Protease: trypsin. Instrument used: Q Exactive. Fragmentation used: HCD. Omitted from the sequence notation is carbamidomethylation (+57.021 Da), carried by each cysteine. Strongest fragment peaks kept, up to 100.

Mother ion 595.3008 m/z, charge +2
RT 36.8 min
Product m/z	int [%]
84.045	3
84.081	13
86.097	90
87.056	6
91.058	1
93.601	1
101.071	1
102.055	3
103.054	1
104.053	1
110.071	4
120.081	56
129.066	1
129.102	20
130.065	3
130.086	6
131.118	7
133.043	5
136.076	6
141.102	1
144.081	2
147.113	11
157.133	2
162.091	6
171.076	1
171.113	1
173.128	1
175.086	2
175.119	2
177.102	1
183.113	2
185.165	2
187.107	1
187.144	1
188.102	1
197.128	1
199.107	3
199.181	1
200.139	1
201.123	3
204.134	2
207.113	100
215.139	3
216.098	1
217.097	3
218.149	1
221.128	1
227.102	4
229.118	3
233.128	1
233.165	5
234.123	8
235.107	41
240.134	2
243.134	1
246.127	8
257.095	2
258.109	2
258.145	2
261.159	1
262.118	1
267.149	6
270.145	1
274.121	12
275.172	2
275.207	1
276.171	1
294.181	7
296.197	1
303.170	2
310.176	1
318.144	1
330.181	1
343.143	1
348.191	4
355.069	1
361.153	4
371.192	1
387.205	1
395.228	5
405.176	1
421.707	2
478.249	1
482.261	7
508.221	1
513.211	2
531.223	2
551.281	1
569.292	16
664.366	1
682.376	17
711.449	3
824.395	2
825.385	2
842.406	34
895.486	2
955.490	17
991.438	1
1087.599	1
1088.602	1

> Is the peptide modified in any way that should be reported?
No.

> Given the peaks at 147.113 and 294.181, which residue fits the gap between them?
The two peaks differ by 147.068; this matches phenylalanine (F), residue mass 147.068.

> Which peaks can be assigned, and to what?
147.113  y1
294.181  y2
395.228  y3
482.261  y4
569.292  y5
682.376  y6
842.406  y7
421.707  y7++
955.490  y8
478.249  y8++
235.107  b2
348.191  b3
508.221  b4
129.102  y1-H2O
130.086  y1-NH3
276.171  y2-H2O
551.281  y5-H2O
664.366  y6-H2O
824.395  y7-H2O
825.385  y7-NH3
217.097  b2-H2O
330.181  b3-H2O
207.113  a2
173.128  LS-CO internal
183.113  LS-H2O internal
201.123  LS internal
233.165  FI-CO internal
246.127  IC-CO internal
261.159  FI internal
274.121  IC internal
343.143  CLS-H2O internal
361.153  CLS internal
387.205  ICL internal
84.081  imm. K-NH3
86.097  imm. L/I
120.081  imm. F
133.043  imm. C(cam)

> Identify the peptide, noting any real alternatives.
SFICLSSTFK (99%)